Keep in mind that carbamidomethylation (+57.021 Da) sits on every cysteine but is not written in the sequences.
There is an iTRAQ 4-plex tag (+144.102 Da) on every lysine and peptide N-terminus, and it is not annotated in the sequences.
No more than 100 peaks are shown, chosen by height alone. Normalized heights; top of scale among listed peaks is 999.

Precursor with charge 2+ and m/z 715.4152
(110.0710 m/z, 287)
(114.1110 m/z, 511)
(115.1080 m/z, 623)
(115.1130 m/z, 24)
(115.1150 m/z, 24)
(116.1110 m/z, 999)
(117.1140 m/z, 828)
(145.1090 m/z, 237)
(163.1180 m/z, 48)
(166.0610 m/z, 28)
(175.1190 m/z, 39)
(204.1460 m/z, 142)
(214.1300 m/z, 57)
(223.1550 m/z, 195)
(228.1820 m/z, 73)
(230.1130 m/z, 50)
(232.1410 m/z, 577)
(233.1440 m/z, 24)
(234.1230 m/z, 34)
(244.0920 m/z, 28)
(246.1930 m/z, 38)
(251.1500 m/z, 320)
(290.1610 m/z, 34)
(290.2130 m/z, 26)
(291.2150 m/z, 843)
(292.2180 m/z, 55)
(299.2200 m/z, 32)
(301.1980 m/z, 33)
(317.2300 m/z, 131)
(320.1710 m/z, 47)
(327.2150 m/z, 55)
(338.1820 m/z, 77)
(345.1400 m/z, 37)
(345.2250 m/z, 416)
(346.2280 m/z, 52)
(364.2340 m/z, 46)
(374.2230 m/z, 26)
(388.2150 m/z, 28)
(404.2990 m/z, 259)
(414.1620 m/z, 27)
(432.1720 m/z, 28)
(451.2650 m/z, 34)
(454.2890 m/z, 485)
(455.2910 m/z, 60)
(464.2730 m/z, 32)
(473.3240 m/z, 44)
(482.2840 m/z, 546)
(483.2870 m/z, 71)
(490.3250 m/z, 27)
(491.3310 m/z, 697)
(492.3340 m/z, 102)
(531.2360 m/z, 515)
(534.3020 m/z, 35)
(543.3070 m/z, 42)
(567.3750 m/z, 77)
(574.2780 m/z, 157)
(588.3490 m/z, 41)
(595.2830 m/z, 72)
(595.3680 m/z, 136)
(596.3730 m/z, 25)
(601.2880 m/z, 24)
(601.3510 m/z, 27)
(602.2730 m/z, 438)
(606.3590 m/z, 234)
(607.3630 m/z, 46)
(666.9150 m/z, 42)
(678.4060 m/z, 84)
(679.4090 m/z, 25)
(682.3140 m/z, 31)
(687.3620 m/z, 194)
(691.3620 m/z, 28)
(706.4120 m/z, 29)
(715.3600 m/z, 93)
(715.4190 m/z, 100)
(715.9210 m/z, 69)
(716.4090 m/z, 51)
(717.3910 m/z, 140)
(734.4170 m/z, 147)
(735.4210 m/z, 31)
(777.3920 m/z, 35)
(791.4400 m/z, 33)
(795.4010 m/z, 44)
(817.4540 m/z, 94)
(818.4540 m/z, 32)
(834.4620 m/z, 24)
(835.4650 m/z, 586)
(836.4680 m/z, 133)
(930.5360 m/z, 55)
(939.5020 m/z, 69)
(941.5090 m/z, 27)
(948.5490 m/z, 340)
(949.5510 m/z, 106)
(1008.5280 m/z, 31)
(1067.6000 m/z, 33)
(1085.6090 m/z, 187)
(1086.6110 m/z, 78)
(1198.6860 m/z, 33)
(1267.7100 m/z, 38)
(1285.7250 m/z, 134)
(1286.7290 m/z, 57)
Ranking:
1. SIHLTQDSLK, probability 99%
PTMs: only the fixed ones; Elemental formula: C57[13C]6H108N16[15N]2O19; Share of listed intensity explained: 81%; From protein: Zona pellucida-binding protein 1 (Zpbp, Q62522); Position in protein: 52-61; Organism: Mus musculus; Observed mass: 1428.816 Da; Stretches of unproven order: none
Annotated peaks: y1 = 291.2150, y2 = 404.2990, y3 = 491.3310, y4 = 606.3590, y5 = 734.4170, y6 = 835.4650, y7 = 948.5490, y8 = 1085.6090, y8 2+ = 543.3070, y9 = 1198.6860, b1 = 232.1410, b2 = 345.2250, b3 = 482.2840, b4 = 595.3680, b7 = 939.5020, y3-H2O = 473.3240, y4-H2O = 588.3490, y5-NH3 = 717.3910, y6-H2O = 817.4540, y7-H2O = 930.5360, y8-H2O = 1067.6000, y8-H2O 2+ = 534.3020, b2-H2O = 327.2150, b3-H2O = 464.2730, b5-H2O = 678.4060, b8-H2O = 1008.5280, a1 = 204.1460, a2 = 317.2300, a3 = 454.2890, a4 = 567.3750, parent-H2O 2+ = 706.4120, parent 2+ = 715.4190, int. IH-CO = 223.1550, int. TQ = 230.1130, int. QD = 244.0920, int. IH = 251.1500, int. TQD = 345.1400, int. IHL = 364.2340, int. TQDS = 432.1720, immonium H = 110.0710, cleaved tag = 145.1090, reporter ion = 114.1110, reporter ion = 115.1080, reporter ion = 115.1130, reporter ion = 115.1150, reporter ion = 116.1110, reporter ion = 117.1140, b1 isotope = 233.1440, y1 isotope = 292.2180, b2 isotope = 346.2280, a3 isotope = 455.2910, b3 isotope = 483.2870, y3 isotope = 492.3340, b4 isotope = 596.3730, y4 isotope = 607.3630, b5-H2O isotope = 679.4090, parent 2+ isotope = 715.9210, y5 isotope = 735.4210, y6-H2O isotope = 818.4540, y6 isotope = 836.4680, y7 isotope = 949.5510, y8 isotope = 1086.6110

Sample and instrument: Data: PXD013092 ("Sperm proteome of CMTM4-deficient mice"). This one is from Mus musculus. Protease for the digest: trypsin. Data were collected on Q Exactive.